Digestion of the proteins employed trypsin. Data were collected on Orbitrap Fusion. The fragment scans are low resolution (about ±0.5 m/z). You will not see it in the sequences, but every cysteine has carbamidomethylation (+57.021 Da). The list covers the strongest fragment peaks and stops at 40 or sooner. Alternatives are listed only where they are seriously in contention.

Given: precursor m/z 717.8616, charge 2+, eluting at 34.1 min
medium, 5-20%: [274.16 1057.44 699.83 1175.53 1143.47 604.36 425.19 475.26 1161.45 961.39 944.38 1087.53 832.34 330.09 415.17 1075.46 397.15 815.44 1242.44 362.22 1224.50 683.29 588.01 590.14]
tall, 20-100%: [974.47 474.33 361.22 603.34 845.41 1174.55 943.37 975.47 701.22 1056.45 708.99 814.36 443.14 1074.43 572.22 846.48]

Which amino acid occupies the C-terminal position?
Arginine, symbol R.

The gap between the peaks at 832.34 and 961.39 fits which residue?
Measured gap 129.05 versus residue mass 129.04: a match to glutamate (E).

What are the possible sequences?
EMSIEELELSVR
Probability correct: 0.99

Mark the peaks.
274.16: y2
330.09: b3-H2O
361.22: y3
362.22: y3 iso1
443.14: b4-H2O
474.33: y4
475.26: y4 iso1
572.22: b5-H2O
588.01: y10²⁺
590.14: b5
603.34: y5
604.36: y5 iso1
701.22: b6-H2O
708.99: p-H2O²⁺
814.36: b7-H2O
815.44: b7-H2O iso1
832.34: b7
845.41: y7
846.48: y7 iso1
943.37: b8-H2O
944.38: b8-H2O iso1
961.39: b8
974.47: y8
975.47: y8 iso1
1056.45: b9-H2O
1057.44: b9-H2O iso1
1074.43: b9
1075.46: b9 iso1
1087.53: y9
1143.47: b10-H2O
1161.45: b10
1174.55: y10
1175.53: y10 iso1

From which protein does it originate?
DNA-directed RNA polymerase subunit alpha (rpoA, A0A0U2WQZ9), residues 250 to 261.

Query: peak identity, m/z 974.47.
What appears at m/z 974.47 is y8, namely the last 8 residues (EELELSVR), charge 1+.

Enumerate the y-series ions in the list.
y2, y3, y4, y5, y7, y8, y9 and y10.

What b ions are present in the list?
b5, b7, b8, b9 and b10.